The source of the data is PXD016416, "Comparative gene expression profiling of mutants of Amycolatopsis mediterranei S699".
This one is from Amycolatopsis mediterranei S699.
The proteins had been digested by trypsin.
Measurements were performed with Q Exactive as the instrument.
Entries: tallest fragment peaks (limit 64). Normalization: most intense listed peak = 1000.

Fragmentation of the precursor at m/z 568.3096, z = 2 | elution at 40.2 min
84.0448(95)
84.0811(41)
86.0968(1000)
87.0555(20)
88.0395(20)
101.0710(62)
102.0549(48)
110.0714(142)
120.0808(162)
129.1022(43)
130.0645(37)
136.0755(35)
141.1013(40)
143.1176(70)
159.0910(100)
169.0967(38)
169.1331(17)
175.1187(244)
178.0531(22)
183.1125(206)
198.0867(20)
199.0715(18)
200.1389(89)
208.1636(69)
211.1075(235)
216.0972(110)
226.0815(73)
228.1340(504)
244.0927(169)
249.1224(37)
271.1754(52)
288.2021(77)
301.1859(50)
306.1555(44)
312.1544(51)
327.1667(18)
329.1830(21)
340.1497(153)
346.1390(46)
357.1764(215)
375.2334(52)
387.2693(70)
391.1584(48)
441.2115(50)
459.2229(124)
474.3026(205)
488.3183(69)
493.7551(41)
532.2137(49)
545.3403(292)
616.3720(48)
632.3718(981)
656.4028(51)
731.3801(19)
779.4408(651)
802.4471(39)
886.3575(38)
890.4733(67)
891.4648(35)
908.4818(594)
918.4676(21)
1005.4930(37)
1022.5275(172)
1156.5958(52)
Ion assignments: 84.0448 = immonium E-H2O, 86.0968 = immonium L/I, 87.0555 = immonium N, 102.0549 = immonium E, 120.0808 = immonium F, 175.1187 = y1, 200.1389 = a2, 211.1075 = b2-NH3, 216.0972 = int. NE-CO, 226.0815 = int. NE-H2O, 228.1340 = b2, 244.0927 = int. NE, 271.1754 = y2-NH3, 288.2021 = y2, 329.1830 = a3, 340.1497 = b3-NH3, 357.1764 = b3, 387.2693 = y3, 391.1584 = int. NEF, 474.3026 = y4, 545.3403 = y5, 632.3718 = y6, 779.4408 = y7, 890.4733 = y8-H2O, 908.4818 = y8, 1005.4930 = y9-NH3, 1022.5275 = y9
Rank 1: LNEFSASVLR (high)
PTMs: none; Chemical formula: C50H82N14O16; Theoretical neutral mass: 1134.6033 Da; Share of listed intensity explained: 77%; Cleavages seen: 9 of 9; Neutral mass: 1134.605 Da